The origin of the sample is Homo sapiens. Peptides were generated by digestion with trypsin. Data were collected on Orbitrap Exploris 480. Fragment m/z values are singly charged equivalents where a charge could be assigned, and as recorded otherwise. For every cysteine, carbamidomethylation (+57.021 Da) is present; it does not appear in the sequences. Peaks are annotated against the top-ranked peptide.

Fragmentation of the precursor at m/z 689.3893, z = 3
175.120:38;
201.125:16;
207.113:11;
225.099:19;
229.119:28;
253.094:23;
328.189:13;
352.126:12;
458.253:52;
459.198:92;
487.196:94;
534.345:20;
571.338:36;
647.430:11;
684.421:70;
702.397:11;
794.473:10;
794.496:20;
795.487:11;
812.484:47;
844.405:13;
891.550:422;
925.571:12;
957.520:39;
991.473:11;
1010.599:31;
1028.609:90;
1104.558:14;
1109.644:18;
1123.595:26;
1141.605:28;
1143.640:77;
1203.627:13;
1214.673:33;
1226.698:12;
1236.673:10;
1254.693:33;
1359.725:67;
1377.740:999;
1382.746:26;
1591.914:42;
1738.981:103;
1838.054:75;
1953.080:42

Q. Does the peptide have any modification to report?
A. No modification to report.

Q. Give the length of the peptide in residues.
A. 18 amino acid residues.

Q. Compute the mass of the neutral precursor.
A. 2065.146 Da [(m/z − 1.00728) × 3].

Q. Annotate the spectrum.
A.
- y1 +R, 175.120
- y3 +PW, 458.253
- y4 +L, 571.338
- y5 +L, 684.421
- y6 +Q, 812.484
- y7 +L, 925.571
- y9 +PS, 1109.644
- y14, 1591.914
- y15 +F, 1738.981
- y16 +V, 1838.054
- y17 +D, 1953.080
- b2 +LD, 229.119
- b3 +V, 328.189
- b6 +FAR, 702.397
- b9 +PAS, 957.520
- b11 +PS, 1141.605
- b12 +L, 1254.693
- b13 +Q, 1382.746
- b11-H2O, 1123.595
- b12-H2O, 1236.673
- a2, 201.125
- a12, 1226.698

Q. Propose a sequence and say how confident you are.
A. {"LDVFARPASPSLQLLPWR": "99%"}

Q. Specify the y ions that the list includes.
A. y1, y3, y4, y5, y6, y7, y9, y14, y15, y16 and y17.

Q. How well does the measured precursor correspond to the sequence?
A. With a calculated m/z of 689.3897, the error comes to -0.6 ppm.